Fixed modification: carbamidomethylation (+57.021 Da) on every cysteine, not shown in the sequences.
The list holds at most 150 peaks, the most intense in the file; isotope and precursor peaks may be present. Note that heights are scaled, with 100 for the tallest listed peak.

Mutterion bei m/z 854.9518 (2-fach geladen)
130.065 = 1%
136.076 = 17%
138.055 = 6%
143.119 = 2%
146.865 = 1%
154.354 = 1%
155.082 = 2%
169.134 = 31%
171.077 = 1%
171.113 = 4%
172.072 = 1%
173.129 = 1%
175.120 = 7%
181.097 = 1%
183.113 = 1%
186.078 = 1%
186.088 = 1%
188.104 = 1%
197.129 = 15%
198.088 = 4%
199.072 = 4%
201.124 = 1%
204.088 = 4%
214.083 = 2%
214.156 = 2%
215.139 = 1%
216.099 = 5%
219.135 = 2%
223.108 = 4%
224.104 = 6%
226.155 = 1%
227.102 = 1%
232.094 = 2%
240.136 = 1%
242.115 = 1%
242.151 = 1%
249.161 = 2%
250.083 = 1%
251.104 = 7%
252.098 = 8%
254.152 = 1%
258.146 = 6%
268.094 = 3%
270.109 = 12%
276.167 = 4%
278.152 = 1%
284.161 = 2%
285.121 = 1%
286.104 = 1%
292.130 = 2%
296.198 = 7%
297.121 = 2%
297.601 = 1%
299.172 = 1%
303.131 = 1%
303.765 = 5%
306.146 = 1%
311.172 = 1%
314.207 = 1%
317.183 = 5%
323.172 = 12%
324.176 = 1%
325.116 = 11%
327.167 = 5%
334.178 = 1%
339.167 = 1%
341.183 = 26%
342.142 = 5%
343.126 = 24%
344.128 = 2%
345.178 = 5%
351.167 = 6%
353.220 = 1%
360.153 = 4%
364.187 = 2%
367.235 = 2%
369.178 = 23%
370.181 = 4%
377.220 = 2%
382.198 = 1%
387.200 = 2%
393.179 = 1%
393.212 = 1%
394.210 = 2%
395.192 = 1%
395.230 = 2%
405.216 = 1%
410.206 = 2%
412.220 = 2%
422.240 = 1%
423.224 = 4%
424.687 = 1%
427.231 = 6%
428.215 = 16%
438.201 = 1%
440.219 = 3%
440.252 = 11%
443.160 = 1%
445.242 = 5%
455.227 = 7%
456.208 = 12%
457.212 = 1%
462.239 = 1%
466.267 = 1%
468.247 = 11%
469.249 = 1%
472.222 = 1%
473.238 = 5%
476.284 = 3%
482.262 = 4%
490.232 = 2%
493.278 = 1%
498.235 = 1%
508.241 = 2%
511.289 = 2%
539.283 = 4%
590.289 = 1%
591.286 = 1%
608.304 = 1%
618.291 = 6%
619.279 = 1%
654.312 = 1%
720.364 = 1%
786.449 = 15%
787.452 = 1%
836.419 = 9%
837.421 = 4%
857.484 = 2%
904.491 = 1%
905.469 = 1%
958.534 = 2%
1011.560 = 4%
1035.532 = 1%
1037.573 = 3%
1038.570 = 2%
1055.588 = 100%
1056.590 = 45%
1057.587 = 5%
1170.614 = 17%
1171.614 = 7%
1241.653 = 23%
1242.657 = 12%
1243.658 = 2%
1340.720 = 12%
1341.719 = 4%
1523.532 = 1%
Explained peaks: y1 +R 175.120; y2 +T 276.167; y4 +TV 476.284; y7 +PNV 786.449; y8 +A 857.484; y9 +T 958.534; y10 +P 1055.588; y11 +D 1170.614; y12 +A 1241.653; y13 +V 1340.720; b3 +DGP 270.109; b4 +V 369.178; b5 +V 468.247; b6 +A 539.283; b7 +D 654.312; y10-H2O 1037.573; b3-H2O 252.098; b4-H2O 351.167; a3 242.115; a4 341.183; a5 440.252; a6 511.289; GPV internal 254.152; PVV internal 296.198; PNV internal 311.172; GPVV internal 353.220; PVVA internal 367.235; PNVT internal 412.220; PVVAD internal 482.262; b4 M+1 370.181; b5 M+1 469.249; y7 M+1 787.452; y10-H2O M+1 1038.570; y10 M+1 1056.590; y10 M+2 1057.587; y11 M+1 1171.614; y12 M+1 1242.657; y12 M+2 1243.658; y13 M+1 1341.719
Candidate: DGPVVADPTAPNVTVTR - high
Modifications: none
Chemical formula: C73H121N21O26
Calculated monoisotopic mass: 1707.8792 Da
Organism: Equus caballus
Measured neutral mass: 1707.889 Da
Peptide ends: one end was not made by the enzyme
Residues whose order the peaks leave open: D1-P3, P11-V13, T14-V15

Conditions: Taxon: Equus caballus. Conditions of this sample: material: dental pulp of cheek tooth; extract: guanidine hydrochloride extract. Protease used: trypsin. Instrument | Q Exactive HF.